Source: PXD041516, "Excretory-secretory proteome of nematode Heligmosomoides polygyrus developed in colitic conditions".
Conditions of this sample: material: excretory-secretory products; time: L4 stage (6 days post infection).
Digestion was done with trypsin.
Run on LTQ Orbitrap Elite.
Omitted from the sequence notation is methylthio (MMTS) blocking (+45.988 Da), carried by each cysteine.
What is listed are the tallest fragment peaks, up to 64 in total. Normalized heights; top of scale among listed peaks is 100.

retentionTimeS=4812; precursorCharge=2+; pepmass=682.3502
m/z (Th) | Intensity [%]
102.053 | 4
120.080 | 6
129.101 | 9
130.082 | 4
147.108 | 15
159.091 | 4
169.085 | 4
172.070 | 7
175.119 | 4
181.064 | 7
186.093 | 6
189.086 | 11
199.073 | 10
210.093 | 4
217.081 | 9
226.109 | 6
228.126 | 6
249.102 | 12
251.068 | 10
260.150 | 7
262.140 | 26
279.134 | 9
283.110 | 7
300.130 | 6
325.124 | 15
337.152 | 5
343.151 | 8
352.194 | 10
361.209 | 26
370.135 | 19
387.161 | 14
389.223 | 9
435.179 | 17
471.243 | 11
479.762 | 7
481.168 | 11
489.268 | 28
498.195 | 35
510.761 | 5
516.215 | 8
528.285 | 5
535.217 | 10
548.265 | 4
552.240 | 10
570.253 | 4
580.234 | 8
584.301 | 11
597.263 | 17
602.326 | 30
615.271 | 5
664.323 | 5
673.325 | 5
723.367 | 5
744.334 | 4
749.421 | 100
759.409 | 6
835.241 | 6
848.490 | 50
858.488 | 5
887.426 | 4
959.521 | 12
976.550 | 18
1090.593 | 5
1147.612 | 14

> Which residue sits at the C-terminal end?
That is lysine (K).

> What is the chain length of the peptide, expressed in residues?
Number of residues: 12.

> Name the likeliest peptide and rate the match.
{"ESGNQVFLQVDK": "90%"}

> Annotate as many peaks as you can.
749.421  y6
848.490  y7
498.195  b5-H2O
489.268  y4
262.140  y2
361.209  y3
370.135  b4-H2O
976.550  y8
597.263  b6-H2O
387.161  internal SGNQ
1147.612  y10
959.521  y8-NH3
189.086  a2
199.073  b2-H2O
129.101  y1-H2O
217.081  b2
389.223  internal FLQ
300.130  internal GNQ
120.080  immonium F
1090.593  y9
615.271  b6
744.334  b7-H2O

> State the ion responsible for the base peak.
Assignment for m/z 749.421: y6, i.e. the last 6 residues (FLQVDK), charge 1+.

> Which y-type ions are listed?
y2, y3, y4, y6, y7, y8, y9 and y10.

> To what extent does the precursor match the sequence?
The calculated m/z is 682.3462, so the error is +5.8 ppm.

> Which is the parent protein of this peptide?
Protein-L-isoaspartate(D-aspartate) O-methyltransferase (HPBE_LOCUS8497, A0A3P7ZFG4), residues 178 to 189.